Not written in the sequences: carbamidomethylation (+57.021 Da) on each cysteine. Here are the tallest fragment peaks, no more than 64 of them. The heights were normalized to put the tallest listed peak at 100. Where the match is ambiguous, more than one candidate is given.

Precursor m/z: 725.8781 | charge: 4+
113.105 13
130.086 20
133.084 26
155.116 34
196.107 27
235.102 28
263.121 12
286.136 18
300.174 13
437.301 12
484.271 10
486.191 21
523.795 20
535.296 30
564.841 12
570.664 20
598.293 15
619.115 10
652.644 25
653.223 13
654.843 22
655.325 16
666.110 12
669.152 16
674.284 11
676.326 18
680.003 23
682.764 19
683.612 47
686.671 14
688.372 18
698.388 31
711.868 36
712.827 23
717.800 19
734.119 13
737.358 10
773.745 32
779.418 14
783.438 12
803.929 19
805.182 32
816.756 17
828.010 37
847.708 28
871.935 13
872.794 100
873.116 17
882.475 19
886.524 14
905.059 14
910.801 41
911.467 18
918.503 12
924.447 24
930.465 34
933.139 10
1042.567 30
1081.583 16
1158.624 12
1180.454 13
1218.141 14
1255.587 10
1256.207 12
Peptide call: LGDPAEYAHLVQAIIENPFLNGEVIR with a sodium ion in place of a proton (+21.982 Da) (unlocalised)
Confidence: 25%
Explained peaks:
b3	286.136
y11++	655.325
y12++	711.868
y7-NH3	783.438
y14++	803.929
b16++	871.935
y24+++	910.801
y18++	1042.567
y10	1158.624

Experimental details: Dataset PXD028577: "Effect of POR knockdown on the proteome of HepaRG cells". The biological source of the sample is Homo sapiens. Sample conditions: strain: HepaRG; material: differentiated HepaRG cells. The protein sample was treated with trypsin for digestion. Recorded on 6550 iFunnel Q-TOF LC/MS.